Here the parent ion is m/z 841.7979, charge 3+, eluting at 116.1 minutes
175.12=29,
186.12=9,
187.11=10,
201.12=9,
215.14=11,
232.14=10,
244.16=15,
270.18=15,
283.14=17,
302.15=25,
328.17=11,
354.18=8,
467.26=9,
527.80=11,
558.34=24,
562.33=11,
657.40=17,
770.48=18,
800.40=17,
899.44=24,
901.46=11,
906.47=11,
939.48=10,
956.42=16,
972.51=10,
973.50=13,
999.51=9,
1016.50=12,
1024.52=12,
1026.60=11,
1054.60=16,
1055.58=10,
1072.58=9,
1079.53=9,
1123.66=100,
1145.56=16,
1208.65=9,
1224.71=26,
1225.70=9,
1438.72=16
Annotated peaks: 175.12 y1, 201.12 internal-VT, 215.14 internal-LT, 270.18 internal-LVG, 283.14 internal-PGQ, 354.18 internal-PGQA, 467.26 internal-PGQAL, 558.34 y5, 562.33 y11++, 657.40 y6, 770.48 y7, 899.44 b8, 1026.60 y10, 1123.66 y11, 1224.71 y12
Likeliest peptide: EK(+57.02)ALGEDVVTSLTPGQALVGVVQR, probability 0.30; else (+57.02)-EKALGEDVVTSLTPGQALVGVVQR, probability 0.05
The fragments leave the site open.
Measured neutral mass: 2522.372 Da

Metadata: Species sampled: Cupriavidus metallidurans CH34. Recorded for this sample: medium: Tris-buffered mineral salt medium with sodium gluconate. Proteolysis was carried out with trypsin. Mass spectrometer: Orbitrap Exploris 480. Fragmentation method: HCD.